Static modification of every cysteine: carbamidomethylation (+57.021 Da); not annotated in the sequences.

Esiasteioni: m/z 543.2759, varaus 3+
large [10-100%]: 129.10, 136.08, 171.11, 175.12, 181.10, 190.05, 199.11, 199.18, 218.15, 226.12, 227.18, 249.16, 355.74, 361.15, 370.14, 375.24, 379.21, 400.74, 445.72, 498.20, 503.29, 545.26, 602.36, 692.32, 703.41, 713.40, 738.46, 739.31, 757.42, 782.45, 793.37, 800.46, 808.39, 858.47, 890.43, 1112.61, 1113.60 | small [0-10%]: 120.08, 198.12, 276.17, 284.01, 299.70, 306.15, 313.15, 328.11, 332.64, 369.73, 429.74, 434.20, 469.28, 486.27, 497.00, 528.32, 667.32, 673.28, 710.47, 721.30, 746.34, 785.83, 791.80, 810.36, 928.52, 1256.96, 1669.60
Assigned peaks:
- 800.46: y7
- 400.74: y7^2
- 190.05: b1
- 503.29: y4
- 498.20: b4-H2O
- 1112.61: y11
- 226.12: internal PQ
- 602.36: y5
- 703.41: y6
- 782.45: y7-H2O
- 181.10: internal TP-H2O
- 199.11: internal TP
- 739.31: b7-H2O
- 375.24: y3
- 171.11: internal TP-CO
- 370.14: b3-H2O
- 175.12: y1
- 928.52: y9
- 276.17: y2
- 810.36: b8-H2O
- 198.12: internal PQ-CO
- 313.15: internal QPS
- 486.27: y4-NH3
Top hit: (+42.01)-M(+15.99)TPQPSGAPTVQVTR 0.99
Modifications: acetylation on the N-terminus and oxidation on M1 | Elemental formula: C68H114N20O24S | Calculated monoisotopic mass: 1626.8036 Da | Share of listed intensity explained: 51% | Protein: Neurogenin-3 (NEUROG3, Q9Y4Z2) | Location: 1-15 | Protein's organism: Homo sapiens | Order not shown by the fragments: T2-Q4, P5-S6, G7-A8

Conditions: In terms of species, the sample is from Homo sapiens. The proteins underwent trypsin digestion. Frag. method: HCD.